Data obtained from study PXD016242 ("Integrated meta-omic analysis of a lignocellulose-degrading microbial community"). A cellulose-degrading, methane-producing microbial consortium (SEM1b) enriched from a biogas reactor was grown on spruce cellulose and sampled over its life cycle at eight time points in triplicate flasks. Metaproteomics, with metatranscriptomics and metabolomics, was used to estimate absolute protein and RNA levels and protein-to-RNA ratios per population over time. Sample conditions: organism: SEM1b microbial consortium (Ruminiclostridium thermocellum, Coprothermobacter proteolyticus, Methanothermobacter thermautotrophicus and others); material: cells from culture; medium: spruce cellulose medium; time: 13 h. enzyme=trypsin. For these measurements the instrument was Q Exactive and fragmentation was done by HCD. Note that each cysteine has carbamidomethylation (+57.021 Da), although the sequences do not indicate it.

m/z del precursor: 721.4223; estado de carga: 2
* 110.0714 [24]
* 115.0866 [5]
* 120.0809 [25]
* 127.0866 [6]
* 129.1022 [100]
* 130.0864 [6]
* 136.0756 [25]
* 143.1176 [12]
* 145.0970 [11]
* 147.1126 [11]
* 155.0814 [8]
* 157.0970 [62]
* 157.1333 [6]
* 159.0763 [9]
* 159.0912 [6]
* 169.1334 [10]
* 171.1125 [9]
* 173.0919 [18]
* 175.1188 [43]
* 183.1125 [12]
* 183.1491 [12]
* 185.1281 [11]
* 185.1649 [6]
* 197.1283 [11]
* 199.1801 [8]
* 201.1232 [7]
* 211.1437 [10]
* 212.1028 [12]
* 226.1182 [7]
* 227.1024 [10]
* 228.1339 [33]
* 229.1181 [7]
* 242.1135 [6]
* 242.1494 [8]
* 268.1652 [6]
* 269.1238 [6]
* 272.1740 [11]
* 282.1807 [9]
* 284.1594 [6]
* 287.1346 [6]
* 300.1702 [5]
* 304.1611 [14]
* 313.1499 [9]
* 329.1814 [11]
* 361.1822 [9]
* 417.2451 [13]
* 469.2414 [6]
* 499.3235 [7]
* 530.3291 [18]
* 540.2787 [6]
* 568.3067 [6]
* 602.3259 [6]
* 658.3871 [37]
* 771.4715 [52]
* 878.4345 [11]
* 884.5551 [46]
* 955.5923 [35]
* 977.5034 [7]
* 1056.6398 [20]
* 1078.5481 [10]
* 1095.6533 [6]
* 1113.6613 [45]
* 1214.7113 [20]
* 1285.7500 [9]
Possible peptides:
* GVATGTALLQLLER (secure)
PTMs: none
Theoretical neutral mass: 1440.8300 Da
Backbone bonds with an ion: 12 of 13
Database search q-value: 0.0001
From protein: Small ribosomal subunit protein uS4 (rpsD, B5Y961)
Protein's organism: Coprothermobacter proteolyticus
Order taken from the database: G1-V2
Peak identities: y1 = 175.1188, y2 = 304.1611, y3 = 417.2451, y4 = 530.3291, y5 = 658.3871, y6 = 771.4715, y7 = 884.5551, y8 = 955.5923, y9 = 1056.6398, y10 = 1113.6613, y11 = 1214.7113, y12 = 1285.7500, b2 = 157.0970, b3 = 228.1339, b4 = 329.1814, y2-NH3 = 287.1346, y10-H2O = 1095.6533, b6-H2O = 469.2414, b7-H2O = 540.2787, a2 = 129.1022, internal-VA-CO = 143.1176, internal-AT-CO = 145.0970, internal-AT-H2O = 155.0814, internal-AL-CO = 157.1333, internal-TG = 159.0763, internal-VA = 171.1125, internal-AT = 173.0919, internal-AL = 185.1281, internal-LQ = 242.1494